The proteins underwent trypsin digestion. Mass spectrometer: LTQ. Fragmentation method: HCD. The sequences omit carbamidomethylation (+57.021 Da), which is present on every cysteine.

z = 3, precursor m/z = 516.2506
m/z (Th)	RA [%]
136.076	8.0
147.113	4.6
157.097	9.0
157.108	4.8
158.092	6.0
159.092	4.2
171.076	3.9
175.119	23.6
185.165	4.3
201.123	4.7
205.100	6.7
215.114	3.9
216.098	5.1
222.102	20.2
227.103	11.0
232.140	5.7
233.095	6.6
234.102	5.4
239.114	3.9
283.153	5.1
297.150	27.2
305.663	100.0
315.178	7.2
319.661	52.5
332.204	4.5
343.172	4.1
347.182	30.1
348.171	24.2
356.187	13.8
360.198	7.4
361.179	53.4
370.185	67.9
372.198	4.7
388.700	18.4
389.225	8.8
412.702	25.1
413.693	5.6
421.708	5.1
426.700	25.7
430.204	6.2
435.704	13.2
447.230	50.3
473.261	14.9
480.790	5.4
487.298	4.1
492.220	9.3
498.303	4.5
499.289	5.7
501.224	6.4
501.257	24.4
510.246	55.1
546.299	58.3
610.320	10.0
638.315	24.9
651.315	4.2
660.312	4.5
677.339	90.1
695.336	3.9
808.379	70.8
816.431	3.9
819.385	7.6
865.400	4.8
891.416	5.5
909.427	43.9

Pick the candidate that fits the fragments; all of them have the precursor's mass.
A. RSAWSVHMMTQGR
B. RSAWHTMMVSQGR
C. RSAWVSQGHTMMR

Option B. The b and y ion matches total 6 for A, 16 for B and 4 for C.

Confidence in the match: 0.99
Interpreted peaks: 157.108 is y1-H2O, 158.092 is b3^2+, 159.092 is immonium W, 175.119 is y1, 205.100 is TM-CO internal, 215.114 is y2-NH3, 216.098 is SQ internal, 232.140 is y2, 233.095 is TM internal, 239.114 is HT internal, 315.178 is b3, 319.661 is b5^2+, 343.172 is y3-NH3, 360.198 is y3, 361.179 is b6-H2O^2+, 370.185 is b6^2+, 426.700 is b7-H2O^2+, 430.204 is y4-NH3, 435.704 is b7^2+, 447.230 is y4, 473.261 is a4, 492.220 is b8-H2O^2+, 501.224 is b8^2+, 501.257 is b4, 510.246 is precursor-H2O^3+, 546.299 is y5, 610.320 is a5, 638.315 is b5, 660.312 is y6-NH3, 677.339 is y6, 808.379 is y7, 891.416 is y8-H2O, 909.427 is y8